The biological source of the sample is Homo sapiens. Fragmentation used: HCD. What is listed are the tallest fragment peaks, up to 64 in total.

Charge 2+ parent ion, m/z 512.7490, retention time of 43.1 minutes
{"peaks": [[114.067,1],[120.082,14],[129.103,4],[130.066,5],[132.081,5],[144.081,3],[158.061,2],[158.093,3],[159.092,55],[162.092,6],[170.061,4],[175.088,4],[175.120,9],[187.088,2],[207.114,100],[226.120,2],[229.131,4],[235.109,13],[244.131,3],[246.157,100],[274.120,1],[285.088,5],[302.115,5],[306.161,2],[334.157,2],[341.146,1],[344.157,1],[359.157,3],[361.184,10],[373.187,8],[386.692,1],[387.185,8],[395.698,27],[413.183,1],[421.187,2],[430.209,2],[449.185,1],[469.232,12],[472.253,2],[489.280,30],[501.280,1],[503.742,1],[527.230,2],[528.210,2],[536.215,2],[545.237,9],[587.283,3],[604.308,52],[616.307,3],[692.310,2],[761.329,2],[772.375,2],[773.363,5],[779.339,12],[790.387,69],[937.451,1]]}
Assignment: SFWDKDAR (very strong, 99%)
Modifications: none
Calculated monoisotopic mass: 1023.4774 Da
Explained intensity: 90%
Bonds covered: 7 of 7
Protein match: mRNA export factor RAE1 (RAE1, P78406)
Species: Homo sapiens
Precursor neutral mass: 1023.483 Da
Order not fixed by the main ion series: none
Peak labels: 120.082 Imm-F | 158.093 y1-17 | 159.092 Imm-W | 175.120 y1 | 207.114 a2 | 229.131 y2-17 | 235.109 b2 | 244.131 internal DK | 246.157 y2 | 274.120 internal WD-28 | 302.115 internal WD | 306.161 internal FW-28 | 334.157 internal FW | 344.157 y3-17 | 359.157 internal DKD | 361.184 y3 | 386.692 y6-18^2 | 387.185 y6-17^2 | 395.698 y6^2 | 421.187 b3 | 430.209 internal WDK | 449.185 internal FWD | 469.232 y7^2 | 472.253 y4-17 | 489.280 y4 | 503.742 p-18^2 | 536.215 b4 | 545.237 internal WDKD | 587.283 y5-17 | 604.308 y5 | 761.329 b6-18 | 772.375 y6-18 | 773.363 y6-17 | 779.339 b6 | 790.387 y6 | 937.451 y7